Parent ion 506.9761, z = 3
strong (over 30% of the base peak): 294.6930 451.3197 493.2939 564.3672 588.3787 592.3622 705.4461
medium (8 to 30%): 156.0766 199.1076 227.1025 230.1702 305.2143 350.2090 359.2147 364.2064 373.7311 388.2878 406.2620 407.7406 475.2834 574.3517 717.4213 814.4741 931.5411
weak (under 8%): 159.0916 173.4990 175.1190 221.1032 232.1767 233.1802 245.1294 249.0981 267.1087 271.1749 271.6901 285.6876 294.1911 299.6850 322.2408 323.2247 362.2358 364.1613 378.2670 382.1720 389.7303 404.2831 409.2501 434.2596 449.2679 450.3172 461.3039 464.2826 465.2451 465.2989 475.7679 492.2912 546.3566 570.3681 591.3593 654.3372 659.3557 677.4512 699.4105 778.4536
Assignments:
- 199.1076: int PE-CO
- 227.1025: int PE
- 249.0981: int EH-H2O
- 267.1087: int EH
- 294.6930: y2++
- 305.2143: intact tag
- 350.2090: y3-H2O++
- 359.2147: y3++
- 364.1613: int PEH
- 378.2670: a1
- 406.2620: b1
- 407.7406: y4++
- 451.3197: y1
- 464.2826: y5++
- 465.2989: a2
- 475.2834: b2-H2O
- 493.2939: b2
- 564.3672: a3
- 570.3681: y2-H2O
- 574.3517: b3-H2O
- 588.3787: y2
- 592.3622: b3
- 677.4512: a4
- 699.4105: y3-H2O
- 705.4461: b4
- 717.4213: y3
- 814.4741: y4
- 931.5411: b6
Best candidate: (tmtpro)-TSVLPEHK(tmtpro), probability 0.99
Molecular formula: C56[13C]14H117N13[15N]4O19; Precursor mass error: +0.1 ppm; Explained intensity: 79%; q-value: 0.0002; Protein: Type II inositol 3,4-bisphosphate 4-phosphatase (Inpp4b, Q9QWG5); Residues: 127-134; Protein's organism: Rattus norvegicus; Measured neutral mass: 1517.906 Da; Order taken from the database: none

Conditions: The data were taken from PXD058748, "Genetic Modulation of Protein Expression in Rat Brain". Sample source (organism): Rattus norvegicus. Conditions of this sample: material: whole brain. The enzyme used for digestion was trypsin. Fragmentation by HCD; spectra measured on Orbitrap Fusion.